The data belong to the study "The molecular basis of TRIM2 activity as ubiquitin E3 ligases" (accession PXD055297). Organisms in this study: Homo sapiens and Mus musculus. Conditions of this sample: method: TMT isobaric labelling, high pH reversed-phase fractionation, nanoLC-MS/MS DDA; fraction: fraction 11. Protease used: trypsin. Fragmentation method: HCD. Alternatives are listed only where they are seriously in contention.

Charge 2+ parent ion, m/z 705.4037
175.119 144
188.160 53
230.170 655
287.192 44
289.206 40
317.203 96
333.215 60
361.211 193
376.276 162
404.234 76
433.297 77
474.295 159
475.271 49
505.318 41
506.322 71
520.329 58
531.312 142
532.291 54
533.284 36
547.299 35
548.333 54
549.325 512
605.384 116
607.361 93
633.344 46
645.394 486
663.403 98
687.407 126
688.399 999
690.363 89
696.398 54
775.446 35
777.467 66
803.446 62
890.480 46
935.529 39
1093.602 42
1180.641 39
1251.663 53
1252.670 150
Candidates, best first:
1) [+229.1629]-SSAGTGLSSGK[+229.1629] | high, 99%
Chemical formula: C53[13C]8H106N14[15N]2O21
Error: +0.1 ppm
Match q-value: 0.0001
Source protein: Cryptochrome-1 (Cry1, P97784)
Location: 575-585
Precursor neutral mass: 1408.793 Da
Stretches of unproven order: none
Peak assignments: 230.170 [tag ion] | 289.206 [a1] | 317.203 [b1] | 376.276 [y1] | 404.234 [b2] | 433.297 [y2] | 475.271 [b3] | 520.329 [y3] | 532.291 [b4] | 607.361 [y4] | 633.344 [b5] | 690.363 [b6] | 696.398 [parent-H2O²⁺] | 775.446 [a7] | 777.467 [y6] | 803.446 [b7] | 890.480 [b8] | 935.529 [y8] | 1093.602 [y10]